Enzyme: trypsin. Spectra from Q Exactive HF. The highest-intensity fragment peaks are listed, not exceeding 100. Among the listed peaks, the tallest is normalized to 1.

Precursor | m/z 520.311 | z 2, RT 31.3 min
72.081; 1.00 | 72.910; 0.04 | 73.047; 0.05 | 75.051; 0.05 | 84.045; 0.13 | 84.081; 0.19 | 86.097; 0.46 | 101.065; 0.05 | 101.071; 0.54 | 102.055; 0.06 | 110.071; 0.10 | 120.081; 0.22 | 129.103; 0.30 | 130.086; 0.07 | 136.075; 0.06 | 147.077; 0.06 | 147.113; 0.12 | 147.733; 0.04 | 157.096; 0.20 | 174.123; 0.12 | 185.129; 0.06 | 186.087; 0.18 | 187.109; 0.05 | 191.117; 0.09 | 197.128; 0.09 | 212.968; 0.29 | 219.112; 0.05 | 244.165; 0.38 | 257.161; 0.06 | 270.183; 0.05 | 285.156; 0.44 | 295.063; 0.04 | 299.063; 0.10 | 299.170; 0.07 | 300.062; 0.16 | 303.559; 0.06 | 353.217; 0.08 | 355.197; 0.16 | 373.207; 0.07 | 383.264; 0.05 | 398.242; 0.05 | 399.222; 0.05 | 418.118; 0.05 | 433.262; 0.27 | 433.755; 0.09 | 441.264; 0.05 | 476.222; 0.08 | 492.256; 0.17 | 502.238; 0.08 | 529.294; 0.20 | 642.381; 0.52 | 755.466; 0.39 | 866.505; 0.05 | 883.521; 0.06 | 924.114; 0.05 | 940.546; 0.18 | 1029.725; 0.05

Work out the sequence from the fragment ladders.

Since the precursor at m/z 520.311 has charge 2+, its neutral mass is 1038.607 Da.

y-ion ladder, read starting at the C-terminus, from H2O plus a proton (19.018):
y1 147.113: +128.095 = K
y2 244.165: +97.052 = P
y3 373.207: +129.042 = E
y? 529.294: +156.087 = a gap, perhaps R, or G + V
y? 642.381: +113.087 = L/I
y? 755.466: +113.085 = L/I
y? 883.521: +128.055 = Q
y? 940.546: +57.025 = G
Delta (MH+ - last y): 99.07 = V

b series from the N-terminal end, starting value H+ (1.007):
b? 157.096: +156.089 = a gap, perhaps R, or G + V
b? 285.156: +128.060 = Q
b? 398.242: +113.086 = L/I

Sequence with mass gaps: VGQLL<156.087>EPK. Read L as L or I.

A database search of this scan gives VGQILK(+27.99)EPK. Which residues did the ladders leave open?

156.087: K(+27.99), 156.090 by calculation
Its calculated mass is 1038.607 Da, and the precursor gives 1038.607.

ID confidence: 90%
Peaks accounted for: 72.081 immonium V; 101.071 immonium Q; 642.381 y5; 86.097 immonium L/I; 285.156 b3; 755.466 y6; 244.165 y2; 129.103 a2; 433.262 y7-H2O^2; 157.096 b2; 529.294 y4; 84.081 immonium K-NH3; 940.546 y8; 186.087 int GQ; 355.197 y3-H2O; 84.045 immonium E-H2O; 147.113 y1; 433.755 y7-NH3^2; 130.086 y1-NH3; 373.207 y3; 299.170 int GQI; 102.055 immonium E; 257.161 a3; 883.521 y7; 383.264 int ILK(+27.99); 270.183 int LK(+27.99); 398.242 b4; 399.222 int LK(+27.99)E; 866.505 y7-NH3